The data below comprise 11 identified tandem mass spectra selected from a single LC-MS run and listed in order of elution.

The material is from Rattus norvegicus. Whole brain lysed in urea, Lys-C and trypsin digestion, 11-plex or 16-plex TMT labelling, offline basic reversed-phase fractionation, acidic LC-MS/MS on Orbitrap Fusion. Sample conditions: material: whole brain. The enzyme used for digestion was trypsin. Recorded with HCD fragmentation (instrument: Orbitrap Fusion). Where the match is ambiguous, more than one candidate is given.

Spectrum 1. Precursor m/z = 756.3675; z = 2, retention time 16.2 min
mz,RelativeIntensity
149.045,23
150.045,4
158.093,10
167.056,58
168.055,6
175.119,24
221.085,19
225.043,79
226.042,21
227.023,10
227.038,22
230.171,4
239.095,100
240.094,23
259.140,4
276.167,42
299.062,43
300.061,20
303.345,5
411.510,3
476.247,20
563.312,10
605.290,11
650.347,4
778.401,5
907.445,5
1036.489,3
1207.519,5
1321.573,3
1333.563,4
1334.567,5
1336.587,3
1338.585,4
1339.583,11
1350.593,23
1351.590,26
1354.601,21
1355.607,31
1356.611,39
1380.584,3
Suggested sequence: [TMTpro]-SGNSQEEAETR
Est. probability: 99%
Molecular formula: C53[13C]7H99N17[15N]2O26
Fragment ions:
y1-NH3	158.09
y1	175.12
y2-NH3	259.14
y2	276.17
y4	476.25
b3	563.31
y5	605.29
b4	650.35
b5	778.40
b6	907.45
b7	1036.49

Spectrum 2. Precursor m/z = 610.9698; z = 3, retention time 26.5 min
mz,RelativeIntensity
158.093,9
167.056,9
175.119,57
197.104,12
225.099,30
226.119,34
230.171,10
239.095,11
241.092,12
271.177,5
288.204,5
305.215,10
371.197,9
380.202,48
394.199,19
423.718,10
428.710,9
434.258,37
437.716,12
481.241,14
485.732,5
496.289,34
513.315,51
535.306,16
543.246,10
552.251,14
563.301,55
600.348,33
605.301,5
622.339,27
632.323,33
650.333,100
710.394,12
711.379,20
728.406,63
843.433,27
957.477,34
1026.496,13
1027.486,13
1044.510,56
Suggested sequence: [TMTpro]-EESHSNDQSPQIR
Est. probability: 99%
Molecular formula: C68[13C]7H120N22[15N]2O29
Fragment ions:
y1-NH3	158.09
y1	175.12
int. SH-CO	197.10
int. SH	225.10
int. PQ	226.12
y2-NH3	271.18
y2	288.20
cleaved tag	305.22
b4 2+	394.20
b5-H2O 2+	428.71
b1	434.26
b5 2+	437.72
b6-H2O 2+	485.73
y4-NH3	496.29
y4	513.32
a2	535.31
b7-H2O 2+	543.25
b7 2+	552.25
b2	563.30
y5	600.35
a3	622.34
b3-H2O	632.32
b3	650.33
y6-H2O	710.39
y6-NH3	711.38
y6	728.41
y7	843.43
y8	957.48
y9-H2O	1026.50
y9-NH3	1027.49
y9	1044.51

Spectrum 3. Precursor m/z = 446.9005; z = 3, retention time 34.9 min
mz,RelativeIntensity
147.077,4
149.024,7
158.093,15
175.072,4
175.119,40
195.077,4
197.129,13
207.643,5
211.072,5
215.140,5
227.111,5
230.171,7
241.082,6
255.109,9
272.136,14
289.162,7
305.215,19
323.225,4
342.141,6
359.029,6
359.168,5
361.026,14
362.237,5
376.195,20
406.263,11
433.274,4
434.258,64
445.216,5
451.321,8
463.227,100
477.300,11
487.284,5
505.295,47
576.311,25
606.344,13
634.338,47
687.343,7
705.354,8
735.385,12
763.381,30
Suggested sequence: [TMTpro]-EAEEISSNR
Est. probability: 99%
Molecular formula: C48[13C]7H92N14[15N]2O22
Fragment ions:
int. SS-CO	147.08
y1-NH3	158.09
int. SS	175.07
y1	175.12
y2-NH3	272.14
y2	289.16
cleaved tag	305.22
y3-NH3	359.17
y3	376.20
a1	406.26
b1	434.26
y4-H2O	445.22
y4	463.23
a2	477.30
b2-H2O	487.28
b2	505.30
y5	576.31
a3	606.34
b3	634.34
y6-H2O	687.34
y6	705.35
a4	735.39
b4	763.38

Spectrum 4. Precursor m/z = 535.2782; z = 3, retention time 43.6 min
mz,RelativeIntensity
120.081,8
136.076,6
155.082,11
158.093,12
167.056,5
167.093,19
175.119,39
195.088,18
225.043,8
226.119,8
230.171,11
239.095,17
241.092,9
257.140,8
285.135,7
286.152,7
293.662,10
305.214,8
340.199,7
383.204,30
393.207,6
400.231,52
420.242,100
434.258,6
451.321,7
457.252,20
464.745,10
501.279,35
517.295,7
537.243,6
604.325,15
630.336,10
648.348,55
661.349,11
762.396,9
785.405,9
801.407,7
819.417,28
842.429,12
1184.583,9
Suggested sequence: [TMTpro]-DPSGTGHFTPGAR
Est. probability: 99%
Molecular formula: C63[13C]7H107N19[15N]2O22
Fragment ions:
immonium F	120.08
int. PG	155.08
y1-NH3	158.09
int. GH-CO	167.09
y1	175.12
int. GH	195.09
int. PGA	226.12
int. HF-CO	257.14
int. HF	285.14
y3-NH3	286.15
cleaved tag	305.21
y4-NH3	383.20
y7 2+	393.21
y4	400.23
b1	420.24
y5	501.28
b2	517.30
int. PSGTGH	537.24
b3	604.33
y6-H2O	630.34
y6	648.35
b4	661.35
b5	762.40
y7	785.41
b6-H2O	801.41
b6	819.42
y8	842.43
y12	1184.58

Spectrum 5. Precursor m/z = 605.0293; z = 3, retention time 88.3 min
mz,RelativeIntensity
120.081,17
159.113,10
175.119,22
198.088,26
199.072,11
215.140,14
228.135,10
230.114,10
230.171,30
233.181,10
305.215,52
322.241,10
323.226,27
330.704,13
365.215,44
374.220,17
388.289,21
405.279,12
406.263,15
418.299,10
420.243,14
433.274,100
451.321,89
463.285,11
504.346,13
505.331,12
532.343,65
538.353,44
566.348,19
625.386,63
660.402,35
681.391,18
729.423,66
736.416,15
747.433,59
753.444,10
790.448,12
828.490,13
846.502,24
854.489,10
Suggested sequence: [TMTpro]-QVQSVLTQSSK[TMTpro]
Est. probability: 99%
Molecular formula: C66[13C]14H139N17[15N]4O25
Fragment ions:
int. LT	215.14
int. VQ	228.14
int. TQ	230.11
cleaved tag	305.22
a1	405.28
b1	433.27
y1	451.32
a2	504.35
b2	532.34
y2	538.35
y3	625.39
b3	660.40
b4-H2O	729.42
y4-NH3	736.42
b4	747.43
y4	753.44
b5-H2O	828.49
b5	846.50
y5	854.49

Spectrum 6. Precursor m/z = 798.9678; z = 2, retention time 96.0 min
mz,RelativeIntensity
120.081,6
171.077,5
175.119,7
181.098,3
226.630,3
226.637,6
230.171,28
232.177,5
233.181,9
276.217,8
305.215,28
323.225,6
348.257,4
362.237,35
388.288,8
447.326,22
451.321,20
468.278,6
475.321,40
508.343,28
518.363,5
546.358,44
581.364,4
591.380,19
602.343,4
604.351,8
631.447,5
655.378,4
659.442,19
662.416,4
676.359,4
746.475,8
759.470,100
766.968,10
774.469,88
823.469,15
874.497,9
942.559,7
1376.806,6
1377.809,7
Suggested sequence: [TMTpro]-GIALDPAM[Oxidation]GK[TMTpro]
Est. probability: 99%
Molecular formula: C58[13C]14H123N13[15N]4O20S
Fragment ions:
cleaved tag	305.22
b1	362.24
a2	447.33
y1	451.32
b2	475.32
y2	508.34
a3	518.36
b3	546.36
y3-CH4SO	591.38
a4	631.45
y3	655.38
b4	659.44
y4-CH4SO	662.42
a5	746.48
y5-CH4SO	759.47
prec-CH4SO 2+	766.97
b5	774.47
y5	823.47
y6-CH4SO	874.50
b7	942.56

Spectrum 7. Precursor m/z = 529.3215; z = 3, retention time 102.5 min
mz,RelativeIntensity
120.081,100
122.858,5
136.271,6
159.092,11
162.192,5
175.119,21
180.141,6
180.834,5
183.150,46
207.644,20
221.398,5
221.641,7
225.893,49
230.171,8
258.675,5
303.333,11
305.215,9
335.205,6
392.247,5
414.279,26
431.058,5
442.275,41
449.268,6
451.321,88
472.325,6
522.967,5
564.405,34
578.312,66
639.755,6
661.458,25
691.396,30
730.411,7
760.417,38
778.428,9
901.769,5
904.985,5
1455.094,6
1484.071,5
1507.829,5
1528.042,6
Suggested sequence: [TMTpro]-SGEISFPIK[TMTpro]
Est. probability: 99%
Molecular formula: C61[13C]14H122N12[15N]4O20
Fragment ions:
immonium F	120.08
cleaved tag	305.22
b1	392.25
b2	449.27
y1	451.32
y2	564.41
b3	578.31
y3	661.46
b4	691.40
b5-H2O	760.42
b5	778.43

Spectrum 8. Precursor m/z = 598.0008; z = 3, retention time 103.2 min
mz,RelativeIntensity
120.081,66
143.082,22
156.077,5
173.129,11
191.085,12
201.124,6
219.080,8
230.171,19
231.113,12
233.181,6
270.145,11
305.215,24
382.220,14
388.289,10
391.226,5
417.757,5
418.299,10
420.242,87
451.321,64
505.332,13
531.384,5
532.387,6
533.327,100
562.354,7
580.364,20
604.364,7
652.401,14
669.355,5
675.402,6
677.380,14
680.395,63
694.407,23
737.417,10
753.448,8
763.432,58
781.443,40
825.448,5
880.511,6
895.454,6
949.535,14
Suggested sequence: [TMTpro]-DIFTVSMNEK[TMTpro]
Est. probability: 99%
Molecular formula: C67[13C]14H132N14[15N]4O24S
Fragment ions:
immonium F	120.08
int. TV-CO	173.13
int. SM-CO	191.09
int. TV	201.12
int. SM	219.08
cleaved tag	305.22
b1	420.24
y1	451.32
a2	505.33
b2	533.33
y2-H2O	562.35
y2	580.36
a3	652.40
y3-NH3	677.38
b3	680.40
y3	694.41
a4	753.45
b4-H2O	763.43
b4	781.44
y4	825.45
b5	880.51
y5-NH3	895.45
b6-H2O	949.54

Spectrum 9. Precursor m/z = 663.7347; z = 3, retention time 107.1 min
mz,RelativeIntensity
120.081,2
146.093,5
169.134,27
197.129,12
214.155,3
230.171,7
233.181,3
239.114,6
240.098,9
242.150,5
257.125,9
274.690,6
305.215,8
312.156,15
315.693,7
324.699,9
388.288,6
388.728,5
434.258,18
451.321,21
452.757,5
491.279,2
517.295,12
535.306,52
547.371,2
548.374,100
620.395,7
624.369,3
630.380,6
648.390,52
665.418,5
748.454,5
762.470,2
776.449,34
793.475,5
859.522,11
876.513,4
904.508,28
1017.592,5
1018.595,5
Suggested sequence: [TMTpro]-ETLQQLLPVDPK[TMTpro]
Est. probability: 99%
Molecular formula: C78[13C]14H155N17[15N]4O26
Fragment ions:
int. PV-CO	169.13
int. PV	197.13
int. LQ-CO	214.16
int. LQ	242.15
int. QQ	257.13
y2 2+	274.69
cleaved tag	305.22
int. PVD	312.16
b1	434.26
y1	451.32
b2-H2O	517.30
b2	535.31
y2	548.37
a3	620.40
b3-H2O	630.38
b3	648.39
a4	748.45
y4	762.47
b4	776.45
y5	859.52
a5	876.51
b5	904.51
b6	1017.59
b6 isotope	1018.60

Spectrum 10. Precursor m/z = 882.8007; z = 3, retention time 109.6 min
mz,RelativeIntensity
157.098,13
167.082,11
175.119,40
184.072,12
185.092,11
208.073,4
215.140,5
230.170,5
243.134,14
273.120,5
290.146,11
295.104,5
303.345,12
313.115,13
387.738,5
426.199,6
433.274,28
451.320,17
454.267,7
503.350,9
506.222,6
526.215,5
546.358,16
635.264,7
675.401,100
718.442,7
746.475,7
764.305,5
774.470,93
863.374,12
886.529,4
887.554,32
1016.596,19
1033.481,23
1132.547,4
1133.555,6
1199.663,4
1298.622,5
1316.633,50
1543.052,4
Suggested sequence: [TMTpro]-QLEVIENSIPSVGLVEESEDR
Est. probability: 99%
Molecular formula: C107[13C]7H189N27[15N]2O42
Fragment ions:
int. VG	157.10
int. PS-H2O	167.08
y1	175.12
int. PS	185.09
int. LE-CO	215.14
int. LE	243.13
y2-NH3	273.12
y2	290.15
b1	433.27
int. PSVGL	454.27
y4	506.22
b2	546.36
y5	635.26
b3	675.40
a4	746.48
y6	764.31
b4	774.47
y7	863.37
b5	887.55
b6	1016.60
y9	1033.48
y10	1132.55
y10 isotope	1133.56
b8-H2O	1199.66
y12-H2O	1298.62
y12	1316.63

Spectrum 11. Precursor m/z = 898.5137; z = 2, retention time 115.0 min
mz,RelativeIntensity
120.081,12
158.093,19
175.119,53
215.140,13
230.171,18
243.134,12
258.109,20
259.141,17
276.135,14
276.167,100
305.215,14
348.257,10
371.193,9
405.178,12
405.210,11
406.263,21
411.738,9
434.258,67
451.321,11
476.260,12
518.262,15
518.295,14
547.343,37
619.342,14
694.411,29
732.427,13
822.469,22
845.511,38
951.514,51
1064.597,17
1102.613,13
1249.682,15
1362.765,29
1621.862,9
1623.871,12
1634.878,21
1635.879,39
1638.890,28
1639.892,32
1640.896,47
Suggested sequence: [TMTpro]-ELFQELLTLETR
Est. probability: 99%
Molecular formula: C75[13C]7H135N17[15N]2O25
Fragment ions:
immonium F	120.08
y1-NH3	158.09
y1	175.12
int. LT	215.14
int. EL	243.13
int. QE	258.11
y2-NH3	259.14
int. FQ	276.14
y2	276.17
cleaved tag	305.22
int. QEL	371.19
int. FQE	405.18
y3	405.21
a1	406.26
b1	434.26
int. LFQE	518.26
y4	518.30
b2	547.34
y5	619.34
b3	694.41
y6	732.43
b4	822.47
y7	845.51
b5	951.51
b6	1064.60
y9	1102.61
y10	1249.68
y11	1362.77